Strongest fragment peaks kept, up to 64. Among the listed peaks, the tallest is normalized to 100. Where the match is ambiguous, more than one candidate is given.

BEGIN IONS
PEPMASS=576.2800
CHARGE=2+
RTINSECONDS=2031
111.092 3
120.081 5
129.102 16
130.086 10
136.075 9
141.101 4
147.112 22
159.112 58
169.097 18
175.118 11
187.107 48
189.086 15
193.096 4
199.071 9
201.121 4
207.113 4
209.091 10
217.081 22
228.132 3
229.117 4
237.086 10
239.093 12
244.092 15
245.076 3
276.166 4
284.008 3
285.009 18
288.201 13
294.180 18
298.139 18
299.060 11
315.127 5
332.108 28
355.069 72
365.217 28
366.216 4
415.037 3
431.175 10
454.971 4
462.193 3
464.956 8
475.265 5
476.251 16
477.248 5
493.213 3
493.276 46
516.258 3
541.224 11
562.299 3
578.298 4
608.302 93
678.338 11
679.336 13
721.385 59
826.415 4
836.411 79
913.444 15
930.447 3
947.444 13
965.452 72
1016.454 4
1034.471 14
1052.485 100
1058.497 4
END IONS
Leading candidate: VSEDLN(+0.98)QAFK (prob. 0.99)
Modifications: deamidation on N6 | Elemental formula: C50H78N12O19 | Mass error: -4.5 ppm | Bond coverage: 9 of 9 | Order not fixed by the main ion series: none
Annotation:
ion	m/z
imm(F)	120.081
y_1-H2O	129.102
y_1-NH3	130.086
y_1	147.112
a_2	159.112
b_2-H2O	169.097
b_2	187.107
SE-CO internal	189.086
SE-H2O internal	199.071
DL-CO internal	201.121
SE internal	217.081
DL internal	229.117
N(+0.98)Q internal	244.092
ED internal	245.076
y_2	294.180
b_3-H2O	298.139
N(+0.98)QA internal	315.127
SED internal	332.108
y_3	365.217
b_4	431.175
N(+0.98)QAF internal	462.193
y_4-H2O	475.265
y_4-NH3	476.251
y_4	493.276
y_5	608.302
y_6	721.385
y_7	836.411
y_8-H2O	947.444
y_8	965.452
y_9-H2O	1034.471
y_9	1052.485

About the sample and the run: The biological source of the sample is Homo sapiens. Proteins were subjected to digestion with trypsin. Fragmentation type: HCD.